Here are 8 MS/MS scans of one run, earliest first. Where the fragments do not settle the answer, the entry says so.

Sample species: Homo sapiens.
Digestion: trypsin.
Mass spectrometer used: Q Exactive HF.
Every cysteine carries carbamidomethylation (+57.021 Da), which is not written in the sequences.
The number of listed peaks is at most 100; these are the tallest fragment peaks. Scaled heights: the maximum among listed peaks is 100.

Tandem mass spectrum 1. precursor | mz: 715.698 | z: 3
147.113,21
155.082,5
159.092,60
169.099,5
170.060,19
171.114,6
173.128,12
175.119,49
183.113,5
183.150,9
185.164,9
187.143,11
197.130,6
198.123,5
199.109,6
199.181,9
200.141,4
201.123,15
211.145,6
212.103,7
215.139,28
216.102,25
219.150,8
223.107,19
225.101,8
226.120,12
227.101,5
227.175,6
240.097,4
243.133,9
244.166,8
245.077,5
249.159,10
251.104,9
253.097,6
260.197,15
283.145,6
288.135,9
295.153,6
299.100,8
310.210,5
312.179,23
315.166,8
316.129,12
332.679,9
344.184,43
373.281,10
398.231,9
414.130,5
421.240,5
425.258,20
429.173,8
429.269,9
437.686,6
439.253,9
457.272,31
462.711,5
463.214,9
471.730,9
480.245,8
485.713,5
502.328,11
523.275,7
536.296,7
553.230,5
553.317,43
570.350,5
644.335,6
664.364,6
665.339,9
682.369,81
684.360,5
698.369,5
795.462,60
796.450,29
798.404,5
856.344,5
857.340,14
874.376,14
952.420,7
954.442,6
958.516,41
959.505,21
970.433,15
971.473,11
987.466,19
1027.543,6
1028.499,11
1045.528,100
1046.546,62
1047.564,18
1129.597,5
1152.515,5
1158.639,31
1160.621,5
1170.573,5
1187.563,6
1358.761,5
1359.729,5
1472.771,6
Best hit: WEDNKNSLISYLEQIHR
Certainty: almost certain, 99%
Fragment matches: 175.119 is y1 +R, 312.179 is y2 +H, 425.258 is y3 +I, 553.317 is y4 +Q, 682.369 is y5 +E, 795.462 is y6 +L, 398.231 is y6^2, 958.516 is y7 +Y, 1045.528 is y8 +S, 523.275 is y8^2, 1158.639 is y9 +I, 1358.761 is y11 +SL, 1472.771 is y12 +N, 316.129 is b2 +WE, 874.376 is b7, 437.686 is b7^2, 987.466 is b8 +L, 1187.563 is b10 +IS, 295.153 is y2-17, 536.296 is y4-17, 664.364 is y5-18, 665.339 is y5-17, 332.679 is y5-18^2, 1027.543 is y8-18, 1028.499 is y8-17, 971.473 is y16-17^2, 856.344 is b7-18, 857.340 is b7-17, 429.173 is b7-17^2, 970.433 is b8-17, 485.713 is b8-17^2, 288.135 is a2, 173.128 is internal SL-28, 183.113 is internal SL-18, 199.181 is internal LI-28, 201.123 is internal SL, 215.139 is internal LE-28, 223.107 is internal SY-28, 227.175 is internal LI, 243.133 is internal LE, 245.077 is internal ED, 251.104 is internal SY, 315.166 is internal NSL, 159.092 is imm W

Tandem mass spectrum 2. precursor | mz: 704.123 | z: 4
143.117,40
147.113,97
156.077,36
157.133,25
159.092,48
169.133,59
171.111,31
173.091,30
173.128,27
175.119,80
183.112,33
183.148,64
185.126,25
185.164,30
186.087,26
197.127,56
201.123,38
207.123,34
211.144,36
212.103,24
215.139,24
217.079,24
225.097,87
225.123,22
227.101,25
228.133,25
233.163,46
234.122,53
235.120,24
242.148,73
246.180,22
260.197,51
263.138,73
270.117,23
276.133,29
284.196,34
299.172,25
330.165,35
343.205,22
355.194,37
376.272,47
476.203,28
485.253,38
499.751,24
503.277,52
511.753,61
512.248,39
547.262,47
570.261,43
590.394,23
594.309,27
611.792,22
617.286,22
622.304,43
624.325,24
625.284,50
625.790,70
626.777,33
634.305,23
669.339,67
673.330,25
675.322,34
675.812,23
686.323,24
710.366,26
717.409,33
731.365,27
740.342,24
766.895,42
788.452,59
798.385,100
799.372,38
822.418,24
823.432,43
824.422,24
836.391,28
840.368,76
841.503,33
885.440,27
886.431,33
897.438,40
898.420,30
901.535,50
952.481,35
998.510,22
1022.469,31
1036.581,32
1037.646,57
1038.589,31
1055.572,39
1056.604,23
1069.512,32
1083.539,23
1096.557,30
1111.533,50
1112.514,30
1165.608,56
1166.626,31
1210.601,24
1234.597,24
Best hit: SVRPNDEVTAVLAVQT(-18.01)ELKECM(+15.99)VVK
Certainty: less likely, 35%
Not ruled out: SVRPNDEVTAVLAVQTE(-18.01)LKECM(+15.99)VVK [less likely, 25%]; SVRPNDEVTAVLAVQTELKE(-18.01)CM(+15.99)VVK [less likely, 20%]; other [less likely, 20%]
The peaks do not settle the modification site.
Fragment matches under the best match: 147.113 is y1 +K, 246.180 is y2 +V, 173.128 is y3^2 +V, 1234.597 is y10, 731.365 is y12^2 +VQ, 766.895 is y13^2 +A, 823.432 is y14^2 +L, 824.422 is y22^3, 343.205 is b3 +SVR, 669.339 is b6 +PND, 798.385 is b7 +E, 897.438 is b8 +V, 998.510 is b9 +T, 499.751 is b9^2, 1069.512 is b10 +A, 673.330 is y11-17^2

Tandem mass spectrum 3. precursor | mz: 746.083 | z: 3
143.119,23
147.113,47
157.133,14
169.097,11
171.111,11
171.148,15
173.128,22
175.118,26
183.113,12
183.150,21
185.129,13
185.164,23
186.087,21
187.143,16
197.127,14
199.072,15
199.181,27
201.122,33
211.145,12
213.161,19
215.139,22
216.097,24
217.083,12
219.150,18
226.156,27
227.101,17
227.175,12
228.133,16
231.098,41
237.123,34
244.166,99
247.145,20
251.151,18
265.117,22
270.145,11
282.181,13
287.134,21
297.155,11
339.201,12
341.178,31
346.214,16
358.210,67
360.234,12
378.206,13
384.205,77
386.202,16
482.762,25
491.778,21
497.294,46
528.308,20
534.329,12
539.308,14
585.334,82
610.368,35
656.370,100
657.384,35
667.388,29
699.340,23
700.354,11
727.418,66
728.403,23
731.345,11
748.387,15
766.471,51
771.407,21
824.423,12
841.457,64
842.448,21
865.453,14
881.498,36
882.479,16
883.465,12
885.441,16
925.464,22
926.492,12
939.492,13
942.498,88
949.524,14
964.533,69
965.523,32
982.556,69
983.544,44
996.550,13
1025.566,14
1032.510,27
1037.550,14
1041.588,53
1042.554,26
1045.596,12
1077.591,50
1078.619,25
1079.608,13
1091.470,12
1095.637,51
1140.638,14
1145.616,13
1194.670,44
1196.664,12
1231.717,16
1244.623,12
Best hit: VFHLLGVDTLVVTNAAGGLNPK selected as M+1
Certainty: highly likely, 85%
Not ruled out: other [less likely, 15%]
Fragment matches: 147.113 is y1 +K, 244.166 is y2 +P, 358.210 is y3 +N, 528.308 is y5 +GL, 585.334 is y6 +G, 656.370 is y7 +A, 727.418 is y8 +A, 841.457 is y9 +N, 942.498 is y10 +T, 1041.588 is y11 +V, 1140.638 is y12 +V, 247.145 is b2 +VF, 384.205 is b3 +H, 497.294 is b4 +L, 610.368 is b5 +L, 667.388 is b6 +G, 766.471 is b7 +V, 881.498 is b8 +D, 491.778 is b9^2 +T, 1095.637 is b10 +L, 1194.670 is b11 +V, 996.550 is b20^2, 226.156 is y2-18, 341.178 is y3-17, 824.423 is y9-17, 925.464 is y10-17, 964.533 is b9-18, 482.762 is b9-18^2, 1077.591 is b10-18, 539.308 is b10-18^2, 219.150 is a2, 143.119 is internal LG-28, 171.111 is internal LG, 173.128 is internal VT-28, 183.113 is internal VT-18, 185.164 is internal LV-28, 186.087 is internal NA, 187.143 is internal TL-28, 197.127 is internal TL-18, 199.072 is internal DT-18, 199.181 is internal LL-28, 201.122 is internal VT, 213.161 is internal LV, 215.139 is internal TL, 216.097 is internal TN, 217.083 is internal DT, 227.175 is internal LL, 228.133 is internal LN, 251.151 is internal HL, 287.134 is internal TNA, 386.202 is internal VTNA

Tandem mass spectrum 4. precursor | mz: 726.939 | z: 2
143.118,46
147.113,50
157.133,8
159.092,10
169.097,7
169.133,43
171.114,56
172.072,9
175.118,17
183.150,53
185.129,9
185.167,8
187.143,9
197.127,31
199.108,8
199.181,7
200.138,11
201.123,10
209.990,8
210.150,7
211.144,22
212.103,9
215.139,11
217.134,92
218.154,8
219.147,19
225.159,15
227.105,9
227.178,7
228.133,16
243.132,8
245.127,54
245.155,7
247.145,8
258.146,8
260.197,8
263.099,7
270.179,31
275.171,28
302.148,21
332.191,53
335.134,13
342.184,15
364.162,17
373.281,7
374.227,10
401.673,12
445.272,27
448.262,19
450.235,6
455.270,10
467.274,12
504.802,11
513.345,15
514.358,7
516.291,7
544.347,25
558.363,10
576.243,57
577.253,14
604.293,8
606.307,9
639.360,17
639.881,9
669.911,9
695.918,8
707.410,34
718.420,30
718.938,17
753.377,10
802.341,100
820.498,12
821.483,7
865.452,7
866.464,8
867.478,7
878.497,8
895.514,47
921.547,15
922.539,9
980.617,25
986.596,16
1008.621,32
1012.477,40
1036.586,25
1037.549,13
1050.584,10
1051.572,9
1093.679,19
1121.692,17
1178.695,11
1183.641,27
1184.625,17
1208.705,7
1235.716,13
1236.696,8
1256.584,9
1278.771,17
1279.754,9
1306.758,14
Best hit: NPVRPFLAILGGAK
Certainty: almost certain, 99%
Fragment matches: 147.113 is y1 +K, 218.154 is y2 +A, 275.171 is y3 +G, 332.191 is y4 +G, 445.272 is y5 +L, 558.363 is y6 +I, 986.596 is y10, 669.911 is y13^2 +PVR, 212.103 is b2 +NP, 467.274 is b4 +VR, 895.514 is b8, 448.262 is b8^2, 504.802 is b9^2 +I, 1121.692 is b10 +L, 1178.695 is b11 +G, 1235.716 is b12 +G, 1306.758 is b13 +A, 200.138 is y2-18, 201.123 is y2-17, 258.146 is y3-17, 878.497 is b8-17, 1093.679 is a10, 1278.771 is a13, 718.420 is parent-17^2, 228.133 is internal LGG

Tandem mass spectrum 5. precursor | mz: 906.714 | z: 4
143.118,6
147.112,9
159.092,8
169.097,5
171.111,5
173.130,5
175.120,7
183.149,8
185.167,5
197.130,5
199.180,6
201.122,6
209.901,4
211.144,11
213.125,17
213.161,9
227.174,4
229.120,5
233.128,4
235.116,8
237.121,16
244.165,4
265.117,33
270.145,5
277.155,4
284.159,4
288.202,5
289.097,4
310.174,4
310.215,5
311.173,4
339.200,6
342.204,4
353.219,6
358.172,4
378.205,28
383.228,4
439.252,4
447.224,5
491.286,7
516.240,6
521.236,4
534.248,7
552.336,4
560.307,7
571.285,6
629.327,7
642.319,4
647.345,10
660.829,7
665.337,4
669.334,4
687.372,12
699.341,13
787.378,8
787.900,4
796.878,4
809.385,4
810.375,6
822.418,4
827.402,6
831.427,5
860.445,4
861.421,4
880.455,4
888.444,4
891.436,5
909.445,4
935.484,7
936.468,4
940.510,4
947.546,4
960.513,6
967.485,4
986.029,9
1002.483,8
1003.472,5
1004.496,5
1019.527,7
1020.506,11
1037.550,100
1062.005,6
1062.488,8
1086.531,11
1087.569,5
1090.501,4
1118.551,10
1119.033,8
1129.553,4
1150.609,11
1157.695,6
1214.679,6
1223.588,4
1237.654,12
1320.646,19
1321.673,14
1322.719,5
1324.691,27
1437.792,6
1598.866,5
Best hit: QCIVAHPVN(+0.98)PPYYIPLVELVPHPETAPTTVDR
Certainty: more likely than not, 75%
Not ruled out: other [less likely, 25%]
Fragment matches: 175.120 is y1 +R, 860.445 is y8, 1086.531 is y10 +PE, 1223.588 is y11 +H, 1320.646 is y12 +P, 660.829 is y12^2, 831.427 is y15^2 +ELV, 986.029 is y18^2 +PLV, 289.097 is b2 +QC, 1020.506 is b9, 827.402 is b14^2, 1150.609 is b31^3, 237.121 is y4-17^2, 822.418 is y15-18^2, 888.444 is b8-17, 1002.483 is b9-18, 1003.472 is b9-17

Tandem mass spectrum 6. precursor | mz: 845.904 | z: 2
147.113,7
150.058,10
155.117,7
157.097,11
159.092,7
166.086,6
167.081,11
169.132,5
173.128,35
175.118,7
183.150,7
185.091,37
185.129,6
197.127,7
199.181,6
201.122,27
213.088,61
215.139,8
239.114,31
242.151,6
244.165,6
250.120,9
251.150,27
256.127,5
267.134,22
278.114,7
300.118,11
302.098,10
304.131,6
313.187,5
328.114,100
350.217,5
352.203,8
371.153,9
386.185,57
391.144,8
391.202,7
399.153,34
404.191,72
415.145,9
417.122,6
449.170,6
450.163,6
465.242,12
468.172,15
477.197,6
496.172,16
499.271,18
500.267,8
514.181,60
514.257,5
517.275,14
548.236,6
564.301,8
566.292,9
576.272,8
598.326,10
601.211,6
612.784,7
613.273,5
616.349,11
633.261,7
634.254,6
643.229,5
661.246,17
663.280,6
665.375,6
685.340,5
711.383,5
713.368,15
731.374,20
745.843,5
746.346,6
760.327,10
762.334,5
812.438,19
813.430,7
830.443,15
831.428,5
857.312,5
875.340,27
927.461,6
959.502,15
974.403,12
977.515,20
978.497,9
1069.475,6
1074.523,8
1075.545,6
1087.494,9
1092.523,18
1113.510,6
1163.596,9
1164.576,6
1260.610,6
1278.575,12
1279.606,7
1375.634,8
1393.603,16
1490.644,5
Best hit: LSPDDADFVDVLHTF
Certainty: almost certain, 99%
Fragment matches: 166.086 is y1 +F, 267.134 is y2 +T, 404.191 is y3 +H, 517.275 is y4 +L, 616.349 is y5 +V, 731.374 is y6 +D, 830.443 is y7 +V, 977.515 is y8 +F, 1092.523 is y9 +D, 1163.596 is y10 +A, 1278.575 is y11 +D, 1393.603 is y12 +D, 745.843 is y13^2 +P, 201.122 is b2 +LS, 386.185 is y3-18, 499.271 is y4-18, 598.326 is y5-18, 713.368 is y6-18, 812.438 is y7-18, 959.502 is y8-18, 1074.523 is y9-18, 1260.610 is y11-18, 1375.634 is y12-18, 173.128 is a2, 300.118 is internal SPD, 302.098 is internal DDA, 328.114 is internal PDD, 350.217 is internal VLH, 399.153 is internal PDDA, 415.145 is internal SPDD, 417.122 is internal DDAD, 449.170 is internal DADF, 465.242 is internal DVLH, 477.197 is internal DFVD, 514.181 is internal PDDAD, 661.246 is internal PDDADF, 746.346 is y13^2 iso1

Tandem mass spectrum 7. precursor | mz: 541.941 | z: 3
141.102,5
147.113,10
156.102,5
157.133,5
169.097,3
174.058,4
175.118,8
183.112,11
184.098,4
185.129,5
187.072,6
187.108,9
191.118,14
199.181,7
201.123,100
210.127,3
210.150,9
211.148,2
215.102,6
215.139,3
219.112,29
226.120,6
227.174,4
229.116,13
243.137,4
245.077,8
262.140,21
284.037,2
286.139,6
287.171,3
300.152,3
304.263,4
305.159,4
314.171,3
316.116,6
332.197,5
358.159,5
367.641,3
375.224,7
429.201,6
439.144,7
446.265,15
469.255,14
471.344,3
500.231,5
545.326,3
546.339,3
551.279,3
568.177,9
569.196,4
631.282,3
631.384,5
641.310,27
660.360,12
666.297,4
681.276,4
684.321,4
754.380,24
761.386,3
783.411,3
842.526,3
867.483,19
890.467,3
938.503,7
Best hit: DLADELALVDVALDK with an aluminium ion in place of three protons (+23.958 Da) (unlocalised)
Certainty: highly likely, 90%
Fragment matches: 147.113 is y1 +K, 262.140 is y2 +D, 375.224 is y3 +L, 446.265 is y4 +A, 545.326 is y5 +V, 660.360 is y6 +D, 229.116 is b2 +DL, 300.152 is b3 +A, 439.144 is b4 +D(+23.96), 568.177 is b5 +E, 681.276 is b6 +L, 201.123 is a2, 286.139 is internal DVA, 314.171 is internal ELA

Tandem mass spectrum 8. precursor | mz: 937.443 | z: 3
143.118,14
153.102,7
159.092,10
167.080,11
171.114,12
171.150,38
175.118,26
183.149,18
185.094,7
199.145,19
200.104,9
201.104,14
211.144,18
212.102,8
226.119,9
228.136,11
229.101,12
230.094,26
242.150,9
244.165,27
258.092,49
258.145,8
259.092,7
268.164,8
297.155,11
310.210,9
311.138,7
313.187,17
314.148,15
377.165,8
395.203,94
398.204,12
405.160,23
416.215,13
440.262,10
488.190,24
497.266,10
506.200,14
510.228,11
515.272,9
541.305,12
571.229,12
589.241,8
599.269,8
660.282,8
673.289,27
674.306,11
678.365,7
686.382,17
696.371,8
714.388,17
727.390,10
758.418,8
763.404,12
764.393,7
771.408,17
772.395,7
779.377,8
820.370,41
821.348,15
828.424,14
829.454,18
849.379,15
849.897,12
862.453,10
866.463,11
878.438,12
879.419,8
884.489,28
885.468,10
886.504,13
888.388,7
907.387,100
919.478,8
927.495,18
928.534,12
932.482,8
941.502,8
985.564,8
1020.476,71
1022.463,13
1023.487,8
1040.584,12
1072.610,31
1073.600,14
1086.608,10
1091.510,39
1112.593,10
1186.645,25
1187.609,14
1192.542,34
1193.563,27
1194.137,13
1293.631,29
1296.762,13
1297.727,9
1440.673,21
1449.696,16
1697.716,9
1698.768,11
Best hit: AVSTGVQAGIPMPCFTTALSFYDGYR selected as M+1
Certainty: highly likely, 85%
Not ruled out: other [less likely, 15%]
Fragment matches: 175.118 is y1 +R, 395.203 is y3 +GY, 510.228 is y4 +D, 673.289 is y5 +Y, 820.370 is y6 +F, 907.387 is y7 +S, 1020.476 is y8 +L, 1091.510 is y9 +A, 1192.542 is y10 +T, 1293.631 is y11 +T, 1440.673 is y12 +F, 849.379 is y14^2 +PC, 171.114 is b2 +AV, 258.145 is b3 +S, 416.215 is b5 +TG, 515.272 is b6 +V, 714.388 is b8 +QA, 771.408 is b9 +G, 884.489 is b10 +I, 1112.593 is b12 +PM, 153.102 is b2-18, 398.204 is b5-18, 497.266 is b6-18, 696.371 is b8-18, 866.463 is b10-18, 143.118 is a2, 686.382 is a8, 183.149 is internal IP-28, 200.104 is internal QA, 201.104 is internal PM-28, 211.144 is internal IP, 228.136 is internal VQ, 229.101 is internal PM, 230.094 is internal PC-28, 242.150 is internal AGI, 258.092 is internal PC, 268.164 is internal GIP, 311.138 is internal FY, 405.160 is internal PCF